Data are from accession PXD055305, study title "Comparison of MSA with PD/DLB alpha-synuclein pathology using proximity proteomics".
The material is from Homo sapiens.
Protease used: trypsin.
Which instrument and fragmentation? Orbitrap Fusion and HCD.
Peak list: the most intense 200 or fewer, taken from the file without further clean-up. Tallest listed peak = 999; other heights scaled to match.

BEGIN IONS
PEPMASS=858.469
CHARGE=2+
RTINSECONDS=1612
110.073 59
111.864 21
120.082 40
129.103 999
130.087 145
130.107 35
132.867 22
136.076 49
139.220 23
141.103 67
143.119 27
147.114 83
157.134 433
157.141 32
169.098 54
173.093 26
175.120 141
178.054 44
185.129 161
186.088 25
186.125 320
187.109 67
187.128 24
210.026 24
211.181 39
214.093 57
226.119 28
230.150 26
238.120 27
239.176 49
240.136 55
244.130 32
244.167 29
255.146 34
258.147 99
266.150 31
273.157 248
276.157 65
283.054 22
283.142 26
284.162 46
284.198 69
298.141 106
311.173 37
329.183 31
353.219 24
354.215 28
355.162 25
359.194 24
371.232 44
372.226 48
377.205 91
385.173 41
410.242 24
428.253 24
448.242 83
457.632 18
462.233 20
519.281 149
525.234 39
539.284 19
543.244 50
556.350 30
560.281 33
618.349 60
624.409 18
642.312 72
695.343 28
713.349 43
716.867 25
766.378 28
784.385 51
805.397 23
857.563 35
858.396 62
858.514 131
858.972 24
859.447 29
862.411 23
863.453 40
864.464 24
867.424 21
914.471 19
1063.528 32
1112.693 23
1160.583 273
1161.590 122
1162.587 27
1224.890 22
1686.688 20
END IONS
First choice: ALVSGKPAESSAVAATEK
Confidence in the match: 0.99
Mods: none
Formula: C73H126N20O27
Calculated monoisotopic mass: 1714.9101 Da
Intensity explained: 62%
Cleavages seen: 13 of 17
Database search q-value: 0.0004
Protein: NADH dehydrogenase [ubiquinone] 1 alpha subcomplex subunit 7 (NDUFA7, O95182)
Protein's organism: Homo sapiens
Precursor neutral mass: 1714.923 Da
Labelled peaks:
129.103  y1-H2O
157.134  a2
1160.583  y12
273.157  SGK internal
185.129  b2
519.281  y5
130.087  y1-NH3
1161.590  y12 isotope
298.141  PAE internal
258.147  y2-H2O
377.205  y3
147.114  y1
448.242  y4
284.198  b3
276.157  y2
618.349  y6
543.244  PAESSA internal
372.226  VSGK internal
371.232  b4
385.173  PAES internal
863.453  y9
130.107  y1-H2O isotope
255.146  SGK-H2O internal
244.130  VSG internal
1063.528  y11
329.183  SAVA internal
556.350  b6
226.119  VSG-H2O internal
354.215  GKPA internal
1162.587  y12 2nd isotope
716.867  y15²⁺
359.194  y3-H2O
353.219  b4-H2O
410.242  b5-H2O
428.253  b5
864.464  y9 isotope